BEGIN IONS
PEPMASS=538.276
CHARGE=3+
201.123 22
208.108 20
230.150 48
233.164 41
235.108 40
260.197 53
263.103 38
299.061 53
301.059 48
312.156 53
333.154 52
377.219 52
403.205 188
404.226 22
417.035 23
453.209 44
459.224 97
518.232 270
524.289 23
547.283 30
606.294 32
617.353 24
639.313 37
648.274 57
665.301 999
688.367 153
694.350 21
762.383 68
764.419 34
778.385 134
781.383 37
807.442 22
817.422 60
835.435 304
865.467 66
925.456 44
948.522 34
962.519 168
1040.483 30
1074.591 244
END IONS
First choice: TKFPVDFIFDNNR [confident]
Mods: none
Calculated monoisotopic mass: 1611.8045 Da
Share of listed intensity explained: 71%
Cleavages seen: 8 of 12
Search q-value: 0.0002
From protein: Acetyl-CoA carboxylase, mitochondrial (HFA1, P32874)
Taxon: Saccharomyces cerevisiae
Peak annotations:
y3	403.205
y4	518.232
y5	665.301
y5 2+	333.154
y6	778.385
y7	925.456
y8	1040.483
b2	230.150
b3	377.219
b6	688.367
b7	835.435
b8	948.522
y5-NH3	648.274
b7-H2O	817.422
a7	807.442
internal-DF-CO	235.108
internal-DF	263.103
internal-PVD	312.156
internal-FPVD	459.224

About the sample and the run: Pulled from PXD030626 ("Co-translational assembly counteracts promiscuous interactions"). The sample material stems from Saccharomyces cerevisiae. Strep-Tactin affinity pull-down eluates reduced (TCEP), alkylated (IAA), S-trap tryptic digestion, OASIS desalting; nano-LC C18 (50 cm) 90 min gradient, data-dependent HCD on Orbitrap Fusion Lumos. Recorded for this sample: material: affinity pull-down eluate. The enzyme used for digestion was trypsin. The measurements were made on Orbitrap Fusion Lumos. Charge deconvolution was applied to those fragments whose charge was readable.